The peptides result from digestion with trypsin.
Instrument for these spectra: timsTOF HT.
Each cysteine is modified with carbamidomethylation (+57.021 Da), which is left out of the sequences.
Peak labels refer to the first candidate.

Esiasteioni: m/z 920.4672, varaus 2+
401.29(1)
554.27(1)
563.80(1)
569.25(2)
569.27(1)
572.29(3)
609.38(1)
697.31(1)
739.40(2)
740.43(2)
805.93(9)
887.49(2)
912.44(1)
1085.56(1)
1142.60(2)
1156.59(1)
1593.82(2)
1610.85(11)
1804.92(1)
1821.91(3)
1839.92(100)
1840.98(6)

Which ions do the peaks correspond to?
401.29 -> y3 +LLR, 609.38 -> y5 +HA, 740.43 -> y6 +M, 887.49 -> y7 +F, 1610.85 -> y13, 805.93 -> y13 2+, 569.25 -> b5, 697.31 -> b6 +Q, 563.80 -> y9-NH3 2+, 1593.82 -> y13-NH3, 1839.92 -> precursor

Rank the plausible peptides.
NDPELQQQFMHALLR
Posterior probability: 0.99

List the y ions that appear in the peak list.
y3, y5, y6, y7 and y13.

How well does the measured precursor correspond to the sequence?
A theoretical m/z of 920.4622 puts the error at +5.5 ppm.

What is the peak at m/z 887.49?
The ion y7 gives the peak at m/z 887.49; it corresponds to the last 7 residues (FMHALLR), charge 1+.

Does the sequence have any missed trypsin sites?
Missed cleavages: none.